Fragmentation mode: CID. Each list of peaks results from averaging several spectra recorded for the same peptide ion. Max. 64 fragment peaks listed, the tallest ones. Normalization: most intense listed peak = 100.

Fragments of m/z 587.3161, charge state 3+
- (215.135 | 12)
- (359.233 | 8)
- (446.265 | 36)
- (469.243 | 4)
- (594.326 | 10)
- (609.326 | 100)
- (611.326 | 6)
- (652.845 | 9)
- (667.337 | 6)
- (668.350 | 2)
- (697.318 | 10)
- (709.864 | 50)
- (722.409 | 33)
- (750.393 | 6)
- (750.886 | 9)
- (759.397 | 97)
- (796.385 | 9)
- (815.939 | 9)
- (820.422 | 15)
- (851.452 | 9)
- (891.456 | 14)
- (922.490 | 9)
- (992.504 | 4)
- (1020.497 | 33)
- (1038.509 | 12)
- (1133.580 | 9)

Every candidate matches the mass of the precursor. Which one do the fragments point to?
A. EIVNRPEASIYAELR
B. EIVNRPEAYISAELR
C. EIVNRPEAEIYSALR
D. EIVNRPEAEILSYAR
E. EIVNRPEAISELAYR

The answer is C.

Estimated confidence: 99%
Assigned peaks: y5 (609.326); y13++ (759.397); y12++ (709.864); y4 (446.265); b9-H2O (1020.497); y6 (722.409); b7-H2O (820.422); b8-H2O (891.456); b9 (1038.509); a2 (215.135); b5-H2O (594.326); b10-H2O (1133.580); y11++ (652.845); y14++ (815.939); y8 (922.490); y13-NH3++ (750.886); y7 (851.452); y3 (359.233); y13-H2O++ (750.393)